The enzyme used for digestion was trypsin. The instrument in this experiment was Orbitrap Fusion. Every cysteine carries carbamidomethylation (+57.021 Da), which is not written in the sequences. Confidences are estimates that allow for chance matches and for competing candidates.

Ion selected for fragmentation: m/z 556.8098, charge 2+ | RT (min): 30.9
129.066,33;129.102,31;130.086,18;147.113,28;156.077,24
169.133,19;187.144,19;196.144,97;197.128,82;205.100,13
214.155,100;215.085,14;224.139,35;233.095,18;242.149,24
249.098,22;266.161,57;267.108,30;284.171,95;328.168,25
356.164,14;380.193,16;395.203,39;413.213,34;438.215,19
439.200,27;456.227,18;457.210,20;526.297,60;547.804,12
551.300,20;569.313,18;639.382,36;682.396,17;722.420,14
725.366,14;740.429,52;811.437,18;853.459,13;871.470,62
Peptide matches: {"QIMTIIEHK": "high"}
Molecular formula: C49H85N13O14S
Theoretical neutral mass: 1111.6060 Da
Bonds covered: 7 of 8
Order not fixed by the main ion series: Q1-I2
Labelled peaks: 214.155 -> a2, 284.171 -> y2, 871.470 -> y7, 526.297 -> y4, 266.161 -> y2-H2O, 740.429 -> y6, 395.203 -> y3-H2O, 639.382 -> y5, 224.139 -> b2-H2O, 413.213 -> y3, 129.102 -> y1-H2O, 267.108 -> int EH, 147.113 -> y1, 242.149 -> b2, 249.098 -> int EH-H2O, 457.210 -> b4-NH3, 130.086 -> y1-NH3, 811.437 -> b7-H2O, 456.227 -> b4-H2O, 569.313 -> b5-H2O, 233.095 -> int MT, 682.396 -> b6-H2O, 380.193 -> int IEH, 356.164 -> b3-NH3, 215.085 -> int MT-H2O, 722.420 -> y6-H2O, 205.100 -> int MT-CO, 853.459 -> y7-H2O, 547.804 -> precursor-H2O^2+